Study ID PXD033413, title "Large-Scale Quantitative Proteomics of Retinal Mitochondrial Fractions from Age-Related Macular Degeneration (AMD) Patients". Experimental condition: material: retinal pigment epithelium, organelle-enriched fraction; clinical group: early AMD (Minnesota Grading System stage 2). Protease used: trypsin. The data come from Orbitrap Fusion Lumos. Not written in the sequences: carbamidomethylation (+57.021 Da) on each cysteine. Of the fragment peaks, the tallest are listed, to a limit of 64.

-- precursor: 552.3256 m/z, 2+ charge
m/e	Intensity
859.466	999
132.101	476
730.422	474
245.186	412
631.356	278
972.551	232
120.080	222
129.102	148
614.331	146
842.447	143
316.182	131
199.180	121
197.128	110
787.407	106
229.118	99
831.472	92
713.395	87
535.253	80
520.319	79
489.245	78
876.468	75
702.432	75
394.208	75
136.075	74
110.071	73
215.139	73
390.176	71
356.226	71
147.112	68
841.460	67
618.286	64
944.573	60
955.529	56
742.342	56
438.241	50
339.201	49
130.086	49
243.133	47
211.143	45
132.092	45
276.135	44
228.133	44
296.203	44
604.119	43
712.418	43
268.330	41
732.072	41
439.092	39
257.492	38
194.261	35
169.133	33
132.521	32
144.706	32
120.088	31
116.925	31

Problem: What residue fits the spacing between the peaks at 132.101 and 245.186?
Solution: The spacing comes out at 113.085. That corresponds to leucine or isoleucine (L/I), residue mass 113.084.

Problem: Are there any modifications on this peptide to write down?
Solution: None to report.

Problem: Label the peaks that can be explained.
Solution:
- Imm-F, 120.080
- y1, 132.101
- int EL-CO, 215.139
- int LN, 228.133
- int VE, 229.118
- int EL, 243.133
- y2, 245.186
- int FQ, 276.135
- b5++, 316.182
- b3-NH3, 339.201
- b3, 356.226
- int NFQ, 390.176
- int NFQV, 489.245
- b5-NH3, 614.331
- b5, 631.356
- a6, 702.432
- b6-H2O, 712.418
- b6-NH3, 713.395
- b6, 730.422
- a7, 831.472
- b7-H2O, 841.460
- b7-NH3, 842.447
- b7, 859.466
- b8-NH3, 955.529
- b8, 972.551

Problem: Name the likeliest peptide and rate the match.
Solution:
1. KLNFQVELL, probability 99%

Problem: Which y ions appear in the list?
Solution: y1 and y2.

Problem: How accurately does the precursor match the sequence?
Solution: The m/z calculates to 552.3266, so the error is -1.8 ppm.

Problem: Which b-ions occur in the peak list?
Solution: b3, b5, b6, b7 and b8.

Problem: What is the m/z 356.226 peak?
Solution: Ion b3 is the peak at m/z 356.226: the first 3 residues (KLN), charge 1+.